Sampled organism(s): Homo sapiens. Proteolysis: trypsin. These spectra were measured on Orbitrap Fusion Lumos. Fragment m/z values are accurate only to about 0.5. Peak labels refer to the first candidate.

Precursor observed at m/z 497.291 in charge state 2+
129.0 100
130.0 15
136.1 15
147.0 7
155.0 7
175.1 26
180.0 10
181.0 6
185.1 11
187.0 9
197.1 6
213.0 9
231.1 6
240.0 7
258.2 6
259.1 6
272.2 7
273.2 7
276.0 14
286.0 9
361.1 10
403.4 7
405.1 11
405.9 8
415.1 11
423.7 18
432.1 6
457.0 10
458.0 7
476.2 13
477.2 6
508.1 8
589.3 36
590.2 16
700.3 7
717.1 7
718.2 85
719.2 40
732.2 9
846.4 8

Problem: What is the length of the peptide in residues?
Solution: Number of residues: 8.

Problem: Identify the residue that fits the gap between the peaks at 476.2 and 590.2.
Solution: The separation is 114.0, consistent with asparagine (N) at residue mass 114.0.

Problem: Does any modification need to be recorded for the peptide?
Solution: No, none to report.

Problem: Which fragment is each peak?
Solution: 129.0 [y1-H2O]; 718.2 [y6]; 719.2 [y6 13C]; 423.7 [y7^2+]; 590.2 [b5]; 276.0 [y2 or b2]; 476.2 [b4]; 846.4 [y7]; 147.0 [y1]

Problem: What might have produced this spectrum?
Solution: {"FKSINKEK": "highly likely, 95%"}